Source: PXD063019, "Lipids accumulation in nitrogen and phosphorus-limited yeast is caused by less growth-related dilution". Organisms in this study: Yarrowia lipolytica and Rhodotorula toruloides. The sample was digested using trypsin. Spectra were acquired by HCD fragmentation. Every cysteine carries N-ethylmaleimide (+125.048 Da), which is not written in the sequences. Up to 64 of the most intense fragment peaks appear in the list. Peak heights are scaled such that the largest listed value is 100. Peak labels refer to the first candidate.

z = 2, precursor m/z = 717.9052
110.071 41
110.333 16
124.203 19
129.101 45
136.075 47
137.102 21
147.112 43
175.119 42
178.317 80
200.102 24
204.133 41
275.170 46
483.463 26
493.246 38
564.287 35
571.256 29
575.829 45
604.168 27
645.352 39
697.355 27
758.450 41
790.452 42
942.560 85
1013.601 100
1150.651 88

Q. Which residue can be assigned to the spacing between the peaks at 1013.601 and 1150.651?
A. A gap of 137.050 fits histidine (H), residue mass 137.059.

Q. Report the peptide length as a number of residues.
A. Residues: 14.

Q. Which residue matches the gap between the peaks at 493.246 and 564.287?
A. The gap equals 71.041 and corresponds to alanine (A), which has a residue mass of 71.037.

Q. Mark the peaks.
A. 147.11 is y1+ | 204.13 is y2+ | 275.17 is y3+ | 645.35 is y6+ | 942.56 is y9+ | 1013.60 is y10+ | 1150.65 is y11+ | 575.83 is y11++ | 493.25 is b5+ | 564.29 is b6+ | 790.45 is b8+ | 129.10 is a2+ | 200.10 is QA internal | 110.07 is imm. H

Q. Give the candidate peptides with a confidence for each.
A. GVQHAALLLEQAGK 99%

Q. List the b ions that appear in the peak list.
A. b5, b6 and b8.